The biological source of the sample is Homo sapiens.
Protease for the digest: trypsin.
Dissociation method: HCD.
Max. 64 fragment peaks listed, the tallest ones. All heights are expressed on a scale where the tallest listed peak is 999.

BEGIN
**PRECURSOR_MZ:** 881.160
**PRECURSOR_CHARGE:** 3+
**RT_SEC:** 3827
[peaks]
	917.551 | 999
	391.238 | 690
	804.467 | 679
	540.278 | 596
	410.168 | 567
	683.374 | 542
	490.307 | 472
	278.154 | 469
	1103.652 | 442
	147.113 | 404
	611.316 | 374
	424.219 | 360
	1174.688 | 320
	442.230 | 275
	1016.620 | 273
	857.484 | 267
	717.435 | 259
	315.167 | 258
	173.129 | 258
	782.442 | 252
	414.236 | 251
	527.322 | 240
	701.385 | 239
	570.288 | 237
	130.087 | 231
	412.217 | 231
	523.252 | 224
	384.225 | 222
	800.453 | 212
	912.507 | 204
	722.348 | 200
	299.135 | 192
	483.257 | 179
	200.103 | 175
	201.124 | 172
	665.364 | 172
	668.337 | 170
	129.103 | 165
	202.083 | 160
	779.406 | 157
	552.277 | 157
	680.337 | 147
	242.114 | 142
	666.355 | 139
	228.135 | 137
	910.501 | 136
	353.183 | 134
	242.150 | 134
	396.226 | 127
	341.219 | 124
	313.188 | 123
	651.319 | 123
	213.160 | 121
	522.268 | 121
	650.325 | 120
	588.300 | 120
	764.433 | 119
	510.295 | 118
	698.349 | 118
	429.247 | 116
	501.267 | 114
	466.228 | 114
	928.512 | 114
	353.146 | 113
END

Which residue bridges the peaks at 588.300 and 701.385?
The gap equals 113.085 and corresponds to leucine or isoleucine (L/I), which has a residue mass of 113.084.

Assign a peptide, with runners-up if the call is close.
SLSTAQLVQPSGGLQASVISNIVLMK
Reliability: almost certain

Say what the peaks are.
- y(1)+, 147.113
- y(2)+, 278.154
- y(3)+, 391.238
- y(4)+, 490.307
- y(6)+, 717.435
- y(7)+, 804.467
- y(8)+, 917.551
- y(9)+, 1016.620
- y(10)+, 1103.652
- y(11)+, 1174.688
- y(17)++, 857.484
- b(2)+, 201.124
- b(6)+, 588.300
- b(7)+, 701.385
- b(8)+, 800.453
- b(9)+, 928.512
- y(1)-H2O+, 129.103
- y(1)-NH3+, 130.087
- y(18)-H2O++, 912.507
- b(5)-H2O+, 442.230
- b(6)-H2O+, 570.288
- b(7)-H2O+, 683.374
- b(8)-H2O+, 782.442
- b(9)-H2O+, 910.501
- a(2)+, 173.129
- internal AQ, 200.103
- internal SN, 202.083
- internal LV, 213.160
- internal VQ, 228.135
- internal PSG, 242.114
- internal QL, 242.150
- internal PSGG, 299.135
- internal AQL, 313.188
- internal ISN, 315.167
- internal QLV, 341.219
- internal VQPS, 412.217
- internal TAQL, 414.236
- internal PSGGLQ, 540.278

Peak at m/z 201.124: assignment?
m/z 201.124 is assigned as b(2)+, that is, the first 2 residues (SL), charge 1+.

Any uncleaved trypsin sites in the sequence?
None.